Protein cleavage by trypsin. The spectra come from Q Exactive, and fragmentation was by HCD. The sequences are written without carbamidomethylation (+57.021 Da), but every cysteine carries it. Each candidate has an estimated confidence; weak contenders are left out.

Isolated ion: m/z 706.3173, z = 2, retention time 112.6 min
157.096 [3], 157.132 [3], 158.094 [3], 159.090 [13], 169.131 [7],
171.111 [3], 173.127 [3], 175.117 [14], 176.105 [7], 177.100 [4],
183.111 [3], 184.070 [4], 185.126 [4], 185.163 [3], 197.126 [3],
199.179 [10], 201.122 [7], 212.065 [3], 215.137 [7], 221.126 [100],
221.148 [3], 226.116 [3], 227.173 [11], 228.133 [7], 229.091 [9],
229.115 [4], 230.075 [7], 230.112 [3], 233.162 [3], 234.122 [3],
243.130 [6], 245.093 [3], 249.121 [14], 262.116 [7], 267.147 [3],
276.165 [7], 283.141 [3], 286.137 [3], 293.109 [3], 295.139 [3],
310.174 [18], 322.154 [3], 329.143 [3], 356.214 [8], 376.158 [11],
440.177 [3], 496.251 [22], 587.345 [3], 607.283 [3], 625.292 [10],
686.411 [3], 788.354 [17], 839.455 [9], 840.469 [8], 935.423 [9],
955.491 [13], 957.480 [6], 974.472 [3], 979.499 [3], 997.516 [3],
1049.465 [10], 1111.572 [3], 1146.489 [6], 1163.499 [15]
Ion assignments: 310.174 -> y2; 496.251 -> y3; 625.292 -> y4; 788.354 -> y5; 935.423 -> y6; 1049.465 -> y7; 1163.499 -> y8; 249.121 -> b2; 607.283 -> y4-H2O; 1146.489 -> y8-NH3; 221.126 -> a2; 229.091 -> internal NN; 234.122 -> internal FN-CO; 262.116 -> internal FN; 293.109 -> internal YE; 376.158 -> internal FNN; 440.177 -> internal FYE; 159.090 -> W immonium
ID: TFNNFYEWYK
Assignment confidence: 99%
Calculated mass: 1410.6245 Da
Mass error: -3.1 ppm
Explained intensity: 55%
Measured neutral mass: 1410.620 Da
Residues the ladder does not order: T1-F2, Y9-K10